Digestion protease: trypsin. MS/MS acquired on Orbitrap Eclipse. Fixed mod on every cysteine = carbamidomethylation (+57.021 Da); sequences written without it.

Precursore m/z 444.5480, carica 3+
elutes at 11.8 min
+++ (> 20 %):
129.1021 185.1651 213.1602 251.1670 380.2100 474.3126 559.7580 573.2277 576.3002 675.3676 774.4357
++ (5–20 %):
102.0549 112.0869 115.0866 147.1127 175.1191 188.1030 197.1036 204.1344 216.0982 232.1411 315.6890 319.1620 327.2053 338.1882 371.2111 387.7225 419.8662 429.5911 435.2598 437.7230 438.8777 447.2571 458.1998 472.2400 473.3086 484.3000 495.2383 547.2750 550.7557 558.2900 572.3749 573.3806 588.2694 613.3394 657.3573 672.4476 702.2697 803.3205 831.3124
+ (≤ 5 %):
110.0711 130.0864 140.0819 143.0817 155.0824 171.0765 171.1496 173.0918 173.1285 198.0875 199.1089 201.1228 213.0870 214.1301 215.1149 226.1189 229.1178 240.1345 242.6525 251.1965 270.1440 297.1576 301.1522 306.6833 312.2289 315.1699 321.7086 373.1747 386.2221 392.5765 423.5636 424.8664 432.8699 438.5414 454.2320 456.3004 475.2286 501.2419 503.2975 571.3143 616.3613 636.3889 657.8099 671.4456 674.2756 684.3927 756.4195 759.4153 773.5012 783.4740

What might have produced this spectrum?
1. GREDDEELRGR - firm

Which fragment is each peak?
102.0549 E immonium | 112.0869 R-NH3 immonium | 175.1191 y1 | 197.1036 b2-NH3 | 214.1301 b2 | 215.1149 y2-NH3 | 232.1411 y2 | 242.6525 y4-NH3++ | 251.1670 y4++ | 306.6833 y5-H2O++ | 315.6890 y5++ | 380.2100 y6++ | 437.7230 y7++ | 438.5414 p-H2O+++ | 438.8777 p-NH3+++ | 458.1998 b4 | 484.3000 y4-NH3 | 495.2383 y8++ | 550.7557 b9++ | 559.7580 y9++ | 573.2277 b5 | 613.3394 y5-NH3 | 674.2756 a6 | 702.2697 b6 | 759.4153 y6 | 803.3205 a7 | 831.3124 b7

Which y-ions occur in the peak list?
y1, y2, y4, y5, y6, y7, y8 and y9.